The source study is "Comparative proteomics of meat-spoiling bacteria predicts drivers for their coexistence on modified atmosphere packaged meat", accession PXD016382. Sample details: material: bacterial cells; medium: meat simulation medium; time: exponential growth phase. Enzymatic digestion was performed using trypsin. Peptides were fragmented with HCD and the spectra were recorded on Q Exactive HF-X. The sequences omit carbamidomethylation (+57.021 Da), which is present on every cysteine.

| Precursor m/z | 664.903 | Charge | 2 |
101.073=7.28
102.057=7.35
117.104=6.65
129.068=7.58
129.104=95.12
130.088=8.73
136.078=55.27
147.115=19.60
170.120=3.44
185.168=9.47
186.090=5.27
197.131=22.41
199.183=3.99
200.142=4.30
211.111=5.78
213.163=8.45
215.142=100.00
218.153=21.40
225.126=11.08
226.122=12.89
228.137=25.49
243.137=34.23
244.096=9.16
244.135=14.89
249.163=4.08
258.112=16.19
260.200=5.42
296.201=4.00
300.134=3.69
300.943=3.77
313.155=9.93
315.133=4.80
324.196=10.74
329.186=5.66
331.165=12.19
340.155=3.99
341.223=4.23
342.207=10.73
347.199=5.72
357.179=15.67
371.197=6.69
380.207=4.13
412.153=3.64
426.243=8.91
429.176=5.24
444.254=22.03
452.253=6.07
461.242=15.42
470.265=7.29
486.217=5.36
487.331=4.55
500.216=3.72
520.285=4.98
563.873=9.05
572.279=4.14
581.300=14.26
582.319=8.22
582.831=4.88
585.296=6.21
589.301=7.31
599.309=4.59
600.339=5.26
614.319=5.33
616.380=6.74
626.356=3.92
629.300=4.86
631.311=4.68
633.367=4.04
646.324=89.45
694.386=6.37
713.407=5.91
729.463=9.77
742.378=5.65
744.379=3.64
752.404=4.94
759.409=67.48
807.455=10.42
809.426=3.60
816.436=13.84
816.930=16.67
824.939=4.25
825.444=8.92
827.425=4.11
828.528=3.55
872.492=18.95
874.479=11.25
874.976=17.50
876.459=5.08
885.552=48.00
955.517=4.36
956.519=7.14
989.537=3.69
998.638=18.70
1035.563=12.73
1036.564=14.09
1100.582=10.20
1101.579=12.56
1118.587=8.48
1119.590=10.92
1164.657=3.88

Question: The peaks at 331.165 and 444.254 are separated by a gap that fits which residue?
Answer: Gap of 113.089 observed, consistent with residue mass 113.084 for leucine or isoleucine (L/I).

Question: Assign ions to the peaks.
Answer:
147.115,y1 +K
260.200,y2 +L
487.331,y4 +NL
616.380,y5 +E
729.463,y6 +I
828.528,y7 +V
885.552,y8 +G
998.638,y9 +I
563.873,y10^2+ +K
331.165,b3 +SDK
444.254,b4 +I
600.339,b6 +GV
956.519,b9 +IEN
129.104,y1-H2O
130.088,y1-NH3
313.155,b3-H2O
426.243,b4-H2O
825.444,b8-NH3
1164.657,b11-H2O
582.831,b11-H2O^2+
102.057,imm. E

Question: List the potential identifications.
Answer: SDKIGVIENLLK
Conf.: 0.99

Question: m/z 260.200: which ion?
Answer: The peak at m/z 260.200 belongs to y2, i.e. the last 2 residues (LK), charge 1+.

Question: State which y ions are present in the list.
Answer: y1, y2, y4, y5, y6, y7, y8, y9 and y10.